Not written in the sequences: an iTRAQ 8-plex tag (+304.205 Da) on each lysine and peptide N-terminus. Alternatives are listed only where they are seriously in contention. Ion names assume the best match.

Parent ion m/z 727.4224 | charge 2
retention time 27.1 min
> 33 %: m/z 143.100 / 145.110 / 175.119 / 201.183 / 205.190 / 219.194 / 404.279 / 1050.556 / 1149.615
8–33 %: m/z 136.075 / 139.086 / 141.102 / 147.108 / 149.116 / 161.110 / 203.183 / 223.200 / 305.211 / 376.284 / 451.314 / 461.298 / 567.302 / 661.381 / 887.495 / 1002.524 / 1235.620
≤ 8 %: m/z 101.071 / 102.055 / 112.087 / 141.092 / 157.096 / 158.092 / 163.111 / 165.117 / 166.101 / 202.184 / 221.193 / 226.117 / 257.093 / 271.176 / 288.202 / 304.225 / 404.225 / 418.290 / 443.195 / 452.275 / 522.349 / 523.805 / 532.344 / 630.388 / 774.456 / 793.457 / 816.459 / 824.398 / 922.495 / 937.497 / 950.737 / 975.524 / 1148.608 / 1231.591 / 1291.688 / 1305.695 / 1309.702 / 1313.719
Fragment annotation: 101.07 Imm-Q, 102.06 Imm-E, 112.09 Imm-R-NH3, 136.08 Imm-Y, 158.09 y1-NH3, 175.12 y1, 271.18 y2-NH3, 288.20 y2, 305.21 intact tag, 376.28 a1, 404.28 b1, 461.30 b2, 532.34 b3, 661.38 b4, 774.46 b5, 793.46 y6, 922.50 y7, 975.52 y8-H2O, 1050.56 y9, 1148.61 b8-H2O, 1149.62 b8-NH3
Top hit: VGAELYQTLR 99%
Mods: only the fixed ones
Theoretical neutral mass: 1452.8243 Da
Error: +4.1 ppm
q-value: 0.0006
Order not shown by the fragments: Y6-T8
Apparently also in the isolation window: FDAGELITQR (2+), giving 404.23 y3, 630.39 y5, 816.46 y7, 887.50 y8, 937.50 b6, 1002.52 y9

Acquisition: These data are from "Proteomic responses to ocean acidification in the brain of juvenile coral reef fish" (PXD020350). The origin of the sample is Acanthochromis polyacanthus. Experimental condition: material: whole brain; time: juvenile, 5 weeks old; extract: protein, tryptic peptides, SCX fractionated; mixed channels: control and elevated CO2 (short-term, long-term, inter-generational) for sensitive and tolerant parental phenotypes. enzyme=trypsin. The peptides were measured on Q Exactive HF.